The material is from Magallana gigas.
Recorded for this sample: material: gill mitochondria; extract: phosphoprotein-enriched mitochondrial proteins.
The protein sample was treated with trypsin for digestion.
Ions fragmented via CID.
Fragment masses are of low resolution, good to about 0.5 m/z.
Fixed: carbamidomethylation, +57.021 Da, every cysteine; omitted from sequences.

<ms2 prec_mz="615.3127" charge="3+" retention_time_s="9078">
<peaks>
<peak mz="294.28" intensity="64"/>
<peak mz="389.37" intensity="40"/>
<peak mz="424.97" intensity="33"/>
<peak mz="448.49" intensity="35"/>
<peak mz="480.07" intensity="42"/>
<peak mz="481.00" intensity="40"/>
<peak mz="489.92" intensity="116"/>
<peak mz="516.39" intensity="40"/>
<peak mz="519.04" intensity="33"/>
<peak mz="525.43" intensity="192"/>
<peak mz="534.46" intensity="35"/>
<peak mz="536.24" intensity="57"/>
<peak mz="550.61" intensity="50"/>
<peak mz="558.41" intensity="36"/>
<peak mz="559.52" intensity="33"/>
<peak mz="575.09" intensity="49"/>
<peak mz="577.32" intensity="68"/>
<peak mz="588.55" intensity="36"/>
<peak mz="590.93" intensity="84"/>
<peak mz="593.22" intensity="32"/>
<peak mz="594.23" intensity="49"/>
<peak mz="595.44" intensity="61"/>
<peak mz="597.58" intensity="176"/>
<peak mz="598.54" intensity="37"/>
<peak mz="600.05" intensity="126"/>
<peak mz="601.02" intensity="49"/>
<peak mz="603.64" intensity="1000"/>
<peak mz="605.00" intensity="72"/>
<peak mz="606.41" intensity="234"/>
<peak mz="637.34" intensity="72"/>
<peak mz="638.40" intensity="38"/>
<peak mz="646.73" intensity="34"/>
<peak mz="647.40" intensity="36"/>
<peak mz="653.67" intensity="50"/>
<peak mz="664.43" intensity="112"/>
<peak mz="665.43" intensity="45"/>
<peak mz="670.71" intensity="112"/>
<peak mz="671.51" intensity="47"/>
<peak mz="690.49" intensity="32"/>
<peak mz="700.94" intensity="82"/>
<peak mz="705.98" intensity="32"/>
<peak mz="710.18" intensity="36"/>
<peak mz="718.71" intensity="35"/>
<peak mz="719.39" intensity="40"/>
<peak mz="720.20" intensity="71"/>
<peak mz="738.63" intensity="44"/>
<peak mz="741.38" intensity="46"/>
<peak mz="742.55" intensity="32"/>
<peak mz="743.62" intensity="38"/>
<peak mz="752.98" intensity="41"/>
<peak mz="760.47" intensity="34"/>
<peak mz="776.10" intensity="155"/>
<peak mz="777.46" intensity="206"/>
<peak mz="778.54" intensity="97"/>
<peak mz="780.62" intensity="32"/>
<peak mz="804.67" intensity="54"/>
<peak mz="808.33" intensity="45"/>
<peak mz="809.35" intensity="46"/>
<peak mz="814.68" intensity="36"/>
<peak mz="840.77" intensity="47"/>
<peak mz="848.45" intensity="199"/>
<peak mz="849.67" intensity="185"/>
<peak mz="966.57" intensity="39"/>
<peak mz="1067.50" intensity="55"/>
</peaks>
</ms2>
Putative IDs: {"MSATFVGNSTAIQELFK": 0.99}
Modified residues: none; Chemical formula: C82H130N20O26S; Share of listed intensity explained: 30%; Bonds covered: 7 of 16; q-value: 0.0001; Precursor neutral mass: 1842.916 Da
Peak annotations: 294.28 [y(2)], 489.92 [b(10)-18^2], 525.43 [b(11)-18^2], 536.24 [y(4)], 590.93 [b(12)^2], 637.34 [b(6)], 638.40 [b(6) iso1], 664.43 [y(5)], 665.43 [y(5) iso1], 760.47 [y(6)-17], 776.10 [b(15)^2], 777.46 [y(6)], 778.54 [y(6) iso1], 808.33 [b(8)], 848.45 [y(7)], 1067.50 [b(11)]